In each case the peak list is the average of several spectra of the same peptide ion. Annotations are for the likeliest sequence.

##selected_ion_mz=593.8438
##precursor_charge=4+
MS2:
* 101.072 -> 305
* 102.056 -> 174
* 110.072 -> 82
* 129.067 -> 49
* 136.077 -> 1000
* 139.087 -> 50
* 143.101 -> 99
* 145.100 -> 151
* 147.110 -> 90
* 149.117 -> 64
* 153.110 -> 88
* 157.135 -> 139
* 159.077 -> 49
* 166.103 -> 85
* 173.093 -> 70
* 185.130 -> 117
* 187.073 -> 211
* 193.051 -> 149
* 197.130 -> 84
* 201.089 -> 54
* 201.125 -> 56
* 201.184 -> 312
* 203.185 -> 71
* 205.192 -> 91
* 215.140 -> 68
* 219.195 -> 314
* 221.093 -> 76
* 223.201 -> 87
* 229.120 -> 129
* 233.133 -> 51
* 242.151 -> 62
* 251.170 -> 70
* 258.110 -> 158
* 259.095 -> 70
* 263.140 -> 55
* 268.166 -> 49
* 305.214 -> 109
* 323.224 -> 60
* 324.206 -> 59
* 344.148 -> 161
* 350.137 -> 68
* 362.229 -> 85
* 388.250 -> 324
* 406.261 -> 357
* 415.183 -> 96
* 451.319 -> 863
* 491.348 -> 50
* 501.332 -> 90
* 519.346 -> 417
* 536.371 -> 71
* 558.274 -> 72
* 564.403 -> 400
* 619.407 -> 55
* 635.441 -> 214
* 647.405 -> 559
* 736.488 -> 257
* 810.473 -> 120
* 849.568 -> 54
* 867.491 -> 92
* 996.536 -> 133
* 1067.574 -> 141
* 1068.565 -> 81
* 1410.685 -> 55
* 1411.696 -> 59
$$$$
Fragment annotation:
ion	m/z
y1 +K[+304.2054]	451.319
y2 +I	564.403
y3 +A	635.441
y4 +T	736.488
y5 +L	849.568
b1 +[+304.2054]-T	406.261
b2 +L	519.346
b3 +Q	647.405
b4 +Y	810.473
b5 +G	867.491
b6 +E	996.536
b7 +A	1067.574
b2-H2O	501.332
a2	491.348
a3	619.407
int(TA-CO)	145.100
int(AL-CO)	157.135
int(GE-CO)	159.077
int(TA)	173.093
int(AL)	185.130
int(GE)	187.073
int(LT-H2O)	197.130
int(EA)	201.089
int(LD-CO)	201.125
int(LT)	215.140
int(YG)	221.093
int(LD)	229.120
int(LQ)	242.151
int(GEA)	258.110
int(LDD)	344.148
int(YGE)	350.137
int(ALDD)	415.183
imm Q	101.072
imm E	102.056
imm Y	136.077
intact tag	305.214
b7+i	1068.565
Leading candidate: [+304.2054]-TLQYGEALDDLLTAIK[+304.2054], confident, 99%
Modifications: an iTRAQ 8-plex tag on the N-terminus and an iTRAQ 8-plex tag on K16; Calculated mass: 2371.3460 Da; Backbone bonds with an ion: 12 of 15; Order not fixed by the main ion series: L8-L11

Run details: Organism(s): Escherichia coli. Fragmentation was carried out by HCD.